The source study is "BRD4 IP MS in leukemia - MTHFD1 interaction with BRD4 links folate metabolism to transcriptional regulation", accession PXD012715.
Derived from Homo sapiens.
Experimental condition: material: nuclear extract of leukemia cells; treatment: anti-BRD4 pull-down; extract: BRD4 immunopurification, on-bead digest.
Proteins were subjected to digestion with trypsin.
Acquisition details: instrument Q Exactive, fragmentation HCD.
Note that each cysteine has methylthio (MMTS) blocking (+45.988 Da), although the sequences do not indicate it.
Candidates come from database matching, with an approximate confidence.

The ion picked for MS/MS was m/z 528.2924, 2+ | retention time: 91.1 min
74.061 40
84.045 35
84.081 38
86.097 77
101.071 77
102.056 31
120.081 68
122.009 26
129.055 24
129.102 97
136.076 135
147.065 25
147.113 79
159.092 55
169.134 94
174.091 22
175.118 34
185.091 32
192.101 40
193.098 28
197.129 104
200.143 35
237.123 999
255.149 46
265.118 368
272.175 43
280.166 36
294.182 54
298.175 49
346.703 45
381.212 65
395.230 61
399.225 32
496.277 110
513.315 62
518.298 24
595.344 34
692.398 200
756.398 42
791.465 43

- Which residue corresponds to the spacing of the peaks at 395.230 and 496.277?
  The interval measures 101.047 and matches threonine (T), residue mass 101.048.

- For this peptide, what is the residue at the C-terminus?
  Lysine, symbol K.

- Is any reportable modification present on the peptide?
  None.

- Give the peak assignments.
  74.06	a1
84.08	imm. K-NH3
120.08	imm. F
129.10	y1-H2O
136.08	imm. Y
147.11	y1
169.13	int. VP-CO
197.13	int. VP
237.12	a2
265.12	b2
294.18	y2
298.18	y5²⁺
346.70	y6²⁺
395.23	y3
399.23	int. PVTT
496.28	y4
595.34	y5
692.40	y6
791.47	y7

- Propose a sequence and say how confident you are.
  TYVPVTTFK, 99%